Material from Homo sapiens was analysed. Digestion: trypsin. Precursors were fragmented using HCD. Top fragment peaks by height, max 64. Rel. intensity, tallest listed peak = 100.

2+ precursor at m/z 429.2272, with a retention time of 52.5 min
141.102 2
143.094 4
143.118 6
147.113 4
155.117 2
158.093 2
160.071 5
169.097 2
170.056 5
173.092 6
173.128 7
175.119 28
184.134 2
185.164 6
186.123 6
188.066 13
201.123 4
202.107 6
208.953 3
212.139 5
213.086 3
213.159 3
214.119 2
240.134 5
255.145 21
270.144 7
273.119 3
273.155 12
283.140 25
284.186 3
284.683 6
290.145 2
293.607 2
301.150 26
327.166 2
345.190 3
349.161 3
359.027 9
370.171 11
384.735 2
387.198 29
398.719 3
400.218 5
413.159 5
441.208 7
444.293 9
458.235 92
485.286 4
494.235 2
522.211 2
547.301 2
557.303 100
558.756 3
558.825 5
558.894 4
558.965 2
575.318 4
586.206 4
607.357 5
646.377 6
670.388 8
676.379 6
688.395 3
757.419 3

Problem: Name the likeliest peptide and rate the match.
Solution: [+43.0058]-GSLVAPDR
Confidence: 99%

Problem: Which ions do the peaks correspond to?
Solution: y1+ at 175.12; y2+ at 290.15; y3+ at 387.20; y4+ at 458.24; y5+ at 557.30; y6+ at 670.39; y7+ at 757.42; b2+ at 188.07; b3+ at 301.15; b4+ at 400.22; y1-NH3+ at 158.09; y2-NH3+ at 273.12; y3-NH3+ at 370.17; y4-NH3+ at 441.21; b2-H2O+ at 170.06; b3-H2O+ at 283.14; a2+ at 160.07; a3+ at 273.16; int AP-CO at 141.10; int AP at 169.10; int SL-CO at 173.13; int LV-CO at 185.16; int SL at 201.12; int PD at 213.09; int LV at 213.16

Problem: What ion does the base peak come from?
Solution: m/z 557.303 = y5+; the last 5 residues (VAPDR), charge 1+.

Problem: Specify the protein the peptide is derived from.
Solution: Alanine--tRNA ligase, cytoplasmic (AARS1, P49588), residues 626 to 633.

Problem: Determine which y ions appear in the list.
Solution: y1, y2, y3, y4, y5, y6 and y7.

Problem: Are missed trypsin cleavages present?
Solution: Missed cleavages: none.